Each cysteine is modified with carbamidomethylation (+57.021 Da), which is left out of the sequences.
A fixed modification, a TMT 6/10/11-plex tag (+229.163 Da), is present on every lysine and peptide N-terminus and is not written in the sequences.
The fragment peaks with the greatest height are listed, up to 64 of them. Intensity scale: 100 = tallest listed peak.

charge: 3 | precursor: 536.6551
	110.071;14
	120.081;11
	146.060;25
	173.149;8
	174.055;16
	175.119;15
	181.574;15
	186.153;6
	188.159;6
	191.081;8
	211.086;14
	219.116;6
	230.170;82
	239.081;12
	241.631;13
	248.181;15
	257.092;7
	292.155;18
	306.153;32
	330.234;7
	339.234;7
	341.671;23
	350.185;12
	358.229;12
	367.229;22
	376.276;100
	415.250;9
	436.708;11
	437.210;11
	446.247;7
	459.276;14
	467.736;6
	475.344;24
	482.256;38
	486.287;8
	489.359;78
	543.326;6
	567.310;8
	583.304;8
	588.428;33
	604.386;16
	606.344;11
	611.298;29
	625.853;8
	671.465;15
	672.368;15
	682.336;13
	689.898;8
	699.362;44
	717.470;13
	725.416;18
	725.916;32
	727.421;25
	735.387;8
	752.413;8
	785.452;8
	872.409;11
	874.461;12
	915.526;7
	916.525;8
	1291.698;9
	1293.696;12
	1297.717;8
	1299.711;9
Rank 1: QTFERLEVK - 99%
Modifications: only the fixed ones | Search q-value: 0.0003 | From protein: Threonine--tRNA ligase 1, cytoplasmic (Tars1, Q9D0R2) | Protein positions: 213-221 | Observed mass: 1606.943 Da | Order taken from the database: none
Peak identities: [(120.081, "Imm-F"), (230.170, "cleaved tag"), (330.234, "a1"), (358.229, "b1"), (376.276, "y1"), (446.247, "b5 2+"), (459.276, "b2"), (475.344, "y2"), (567.310, "b7 2+"), (604.386, "y3"), (606.344, "b3"), (717.470, "y4"), (735.387, "b4"), (874.461, "b5-NH3")]

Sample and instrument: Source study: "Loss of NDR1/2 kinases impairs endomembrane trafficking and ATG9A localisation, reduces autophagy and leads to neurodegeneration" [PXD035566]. Sampled organism(s): Mus musculus. The sample: strain: C57BL/6J background; material: hippocampus; time: postnatal day 20; extract: total proteome (phospho-enrichment flow-through), high-pH reversed-phase fraction; tmt mix: 5 control and 5 Ndr1/2 double knockout hippocampi; fraction: high-pH fraction 4. Digestion of the proteins employed trypsin. Spectra from Orbitrap Eclipse, fragmentation method HCD.